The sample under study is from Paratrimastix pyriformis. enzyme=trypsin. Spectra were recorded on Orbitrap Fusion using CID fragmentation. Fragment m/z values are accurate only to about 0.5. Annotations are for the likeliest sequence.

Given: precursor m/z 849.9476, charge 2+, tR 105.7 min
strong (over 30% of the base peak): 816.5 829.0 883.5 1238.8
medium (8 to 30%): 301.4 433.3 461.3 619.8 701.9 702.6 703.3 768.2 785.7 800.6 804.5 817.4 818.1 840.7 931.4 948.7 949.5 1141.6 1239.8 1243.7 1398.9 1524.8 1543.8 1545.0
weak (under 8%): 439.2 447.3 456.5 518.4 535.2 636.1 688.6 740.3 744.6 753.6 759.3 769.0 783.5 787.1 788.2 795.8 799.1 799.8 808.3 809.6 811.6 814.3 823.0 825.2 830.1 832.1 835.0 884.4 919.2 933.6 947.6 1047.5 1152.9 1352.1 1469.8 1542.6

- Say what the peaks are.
  m/z 456.5: y4
m/z 703.3: y6
m/z 816.5: y7
m/z 931.4: y8
m/z 1141.6: y10
m/z 1238.8: y11
m/z 619.8: y11++
m/z 1398.9: y12
m/z 301.4: b1
m/z 461.3: b2
m/z 768.2: b5
m/z 883.5: b6
m/z 1243.7: b9
m/z 1524.8: b12
m/z 439.2: y4-NH3
m/z 433.3: a2
m/z 740.3: a5
m/z 840.7: precursor-H2O++
m/z 817.4: y7 13C
m/z 884.4: b6 13C
m/z 1239.8: y11 13C

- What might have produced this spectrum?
  1. (tmt)-AC(cam)PPLDLSC(cam)PALR - 99%

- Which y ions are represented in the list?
  y4, y6, y7, y8, y10, y11 and y12.

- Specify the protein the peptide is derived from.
  Phosphate transport (Pho88) (PAPYR_6859, A0ABQ8UEA4), residues 568 to 580.

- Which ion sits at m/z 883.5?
  What appears at m/z 883.5 is b6, namely the first 6 residues (ACPPLD), charge 1+.

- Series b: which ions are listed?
  b1, b2, b5, b6, b9 and b12.